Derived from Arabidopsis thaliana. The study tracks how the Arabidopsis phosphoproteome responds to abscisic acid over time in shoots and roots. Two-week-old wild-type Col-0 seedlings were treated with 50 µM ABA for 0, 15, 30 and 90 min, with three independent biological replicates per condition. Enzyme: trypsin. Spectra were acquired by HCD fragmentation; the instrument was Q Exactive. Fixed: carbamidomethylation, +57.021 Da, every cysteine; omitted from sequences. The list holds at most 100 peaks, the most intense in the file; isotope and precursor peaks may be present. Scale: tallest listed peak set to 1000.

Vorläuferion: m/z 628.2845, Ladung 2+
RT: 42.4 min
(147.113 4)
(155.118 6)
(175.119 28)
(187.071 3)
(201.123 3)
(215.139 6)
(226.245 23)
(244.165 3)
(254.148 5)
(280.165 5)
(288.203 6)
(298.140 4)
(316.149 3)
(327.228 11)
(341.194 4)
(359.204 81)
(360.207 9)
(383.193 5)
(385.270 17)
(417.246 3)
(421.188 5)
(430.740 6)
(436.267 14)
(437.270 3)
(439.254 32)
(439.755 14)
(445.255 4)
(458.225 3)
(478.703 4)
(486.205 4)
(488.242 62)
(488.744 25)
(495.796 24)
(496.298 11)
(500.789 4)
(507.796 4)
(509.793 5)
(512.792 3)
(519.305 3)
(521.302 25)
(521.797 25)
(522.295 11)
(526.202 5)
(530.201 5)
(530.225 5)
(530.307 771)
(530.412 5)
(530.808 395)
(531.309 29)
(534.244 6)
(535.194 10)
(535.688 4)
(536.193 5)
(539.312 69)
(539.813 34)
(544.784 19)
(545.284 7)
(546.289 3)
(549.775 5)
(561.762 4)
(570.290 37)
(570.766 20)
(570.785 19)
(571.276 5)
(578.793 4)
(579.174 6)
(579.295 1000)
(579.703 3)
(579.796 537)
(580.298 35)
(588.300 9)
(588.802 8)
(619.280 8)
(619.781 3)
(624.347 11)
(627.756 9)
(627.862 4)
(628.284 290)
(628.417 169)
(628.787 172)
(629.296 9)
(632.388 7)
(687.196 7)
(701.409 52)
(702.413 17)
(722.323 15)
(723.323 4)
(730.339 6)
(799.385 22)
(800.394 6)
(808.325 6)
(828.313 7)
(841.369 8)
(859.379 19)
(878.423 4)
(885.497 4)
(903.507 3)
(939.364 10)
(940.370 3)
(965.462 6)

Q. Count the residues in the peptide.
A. 10 residues in total.

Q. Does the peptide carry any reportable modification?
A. Modified: yes (phosphorylation on S1 and phosphorylation on S7).

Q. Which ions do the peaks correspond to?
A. 175.119 [y1 +R], 359.204 [y3 +PS], 526.202 [y4 +S(ph)], 722.323 [y6 +PV], 878.423 [y7 +R], 488.242 [y8++ +P], 544.784 [y9++ +L], 534.244 [b4], 316.149 [b5++ +P], 341.194 [y3-H2O], 624.347 [y6-H3PO4], 439.254 [y8-H3PO4++], 495.796 [y9-H3PO4++], 280.165 [b3-H3PO4], 436.267 [b4-H3PO4], 632.388 [b6-H3PO4], 799.385 [b7-H3PO4], 579.295 [parent-H3PO4++], 619.280 [parent-H2O++], 628.284 [parent++], 360.207 [y3 isotope], 437.270 [b4-H3PO4 isotope], 439.755 [y8-H3PO4++ isotope], 488.744 [y8++ isotope], 496.298 [y9-H3PO4++ isotope], 545.284 [y9++ isotope], 579.796 [parent-H3PO4++ isotope], 580.298 [parent-H3PO4++ 2nd isotope], 619.781 [parent-H2O++ isotope], 628.787 [parent++ isotope], 723.323 [y6 isotope], 800.394 [b7-H3PO4 isotope]

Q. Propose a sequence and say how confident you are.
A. S(ph)LPRPVS(ph)PSR (99%)

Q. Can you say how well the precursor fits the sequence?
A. The calculated m/z equals 628.2834; accordingly, the error equals +1.7 ppm.

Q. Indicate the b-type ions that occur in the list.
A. b4 and b5.